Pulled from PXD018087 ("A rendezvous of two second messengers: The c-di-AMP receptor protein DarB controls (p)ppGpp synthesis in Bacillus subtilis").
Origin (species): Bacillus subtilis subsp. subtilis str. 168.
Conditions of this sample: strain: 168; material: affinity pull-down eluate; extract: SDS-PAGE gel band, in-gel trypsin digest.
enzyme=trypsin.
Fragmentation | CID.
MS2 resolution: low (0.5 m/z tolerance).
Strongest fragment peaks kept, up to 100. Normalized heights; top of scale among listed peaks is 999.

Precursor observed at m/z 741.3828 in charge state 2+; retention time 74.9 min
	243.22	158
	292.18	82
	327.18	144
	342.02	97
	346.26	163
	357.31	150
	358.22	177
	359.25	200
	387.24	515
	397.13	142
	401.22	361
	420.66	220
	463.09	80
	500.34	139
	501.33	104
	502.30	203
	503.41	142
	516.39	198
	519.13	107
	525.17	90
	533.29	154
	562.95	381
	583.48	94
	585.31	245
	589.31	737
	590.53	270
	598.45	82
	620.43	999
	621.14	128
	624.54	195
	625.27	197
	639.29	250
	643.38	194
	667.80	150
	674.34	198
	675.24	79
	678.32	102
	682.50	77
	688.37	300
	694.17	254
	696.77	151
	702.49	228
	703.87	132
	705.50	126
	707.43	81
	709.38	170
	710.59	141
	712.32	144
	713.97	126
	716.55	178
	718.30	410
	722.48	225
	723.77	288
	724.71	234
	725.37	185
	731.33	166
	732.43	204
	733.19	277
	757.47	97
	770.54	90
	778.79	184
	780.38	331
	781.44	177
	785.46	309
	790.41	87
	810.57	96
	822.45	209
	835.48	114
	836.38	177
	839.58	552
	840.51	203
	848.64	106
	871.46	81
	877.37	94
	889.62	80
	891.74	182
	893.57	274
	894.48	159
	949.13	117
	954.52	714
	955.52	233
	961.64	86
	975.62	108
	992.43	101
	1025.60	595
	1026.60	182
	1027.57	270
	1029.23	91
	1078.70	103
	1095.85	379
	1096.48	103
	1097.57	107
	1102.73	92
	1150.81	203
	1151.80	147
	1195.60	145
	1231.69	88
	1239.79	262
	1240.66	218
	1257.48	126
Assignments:
387.24: y3
502.30: y4
589.31: y5
702.49: y6
839.58: y7
954.52: y8
1025.60: y9
562.95: y10++
1239.79: y11
620.43: y11++
243.22: b2
358.22: b3
643.38: b6
780.38: b7
893.57: b8
625.27: b6-H2O
500.34: a5
732.43: prec-H2O++
781.44: b7 isotope
840.51: y7 isotope
894.48: b8 isotope
955.52: y8 isotope
1026.60: y9 isotope
1240.66: y11 isotope
Possible identities:
1. LEDVADHISDVLR [0.99]
Theoretical neutral mass: 1480.7522 Da | Matched intensity: 40% | Backbone bonds with an ion: 9 of 12 | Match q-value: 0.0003 | Residues whose order the peaks leave open: L1-E2, V11-R13